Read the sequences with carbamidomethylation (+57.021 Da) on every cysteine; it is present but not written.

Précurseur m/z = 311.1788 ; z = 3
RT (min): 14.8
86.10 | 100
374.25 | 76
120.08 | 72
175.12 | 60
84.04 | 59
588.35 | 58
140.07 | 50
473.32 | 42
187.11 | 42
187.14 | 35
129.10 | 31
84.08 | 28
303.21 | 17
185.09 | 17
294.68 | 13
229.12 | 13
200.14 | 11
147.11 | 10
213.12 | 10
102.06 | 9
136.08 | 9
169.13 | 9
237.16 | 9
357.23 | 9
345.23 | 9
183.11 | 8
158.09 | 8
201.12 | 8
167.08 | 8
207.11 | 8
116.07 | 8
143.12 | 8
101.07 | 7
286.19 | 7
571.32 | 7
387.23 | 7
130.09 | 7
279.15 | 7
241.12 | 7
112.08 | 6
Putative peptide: ETLDVAKR
Probability correct: 0.99
Could also be: none
PTMs: none | Formula: C39H70N12O14 | Intensity explained: 59% | Cleavages seen: 5 of 7 | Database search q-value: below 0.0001 | From protein: Uncharacterized protein (TGME49_250820, A0A125YIE5) | Observed mass: 930.515 Da | Stretches of unproven order: E1-L3
Peak annotations: y1+ = 175.12; y2+ = 303.21; y3+ = 374.25; y4+ = 473.32; y4++ = 237.16; y5+ = 588.35; y5++ = 294.68; y1-NH3+ = 158.09; y2-NH3+ = 286.19; y3-NH3+ = 357.23; y5-NH3+ = 571.32; a1+ = 102.06; AK internal = 200.14; LD-CO internal = 201.12; LD internal = 229.12; imm(E-H2O) = 84.04; imm(K-NH3) = 84.08; imm(L/I) = 86.10

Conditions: Species: Toxoplasma gondii ME49. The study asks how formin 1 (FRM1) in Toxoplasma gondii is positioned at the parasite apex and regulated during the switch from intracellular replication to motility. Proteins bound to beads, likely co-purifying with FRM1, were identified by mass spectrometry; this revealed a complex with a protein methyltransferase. Proteins were subjected to digestion with trypsin. The instrument was Orbitrap Eclipse.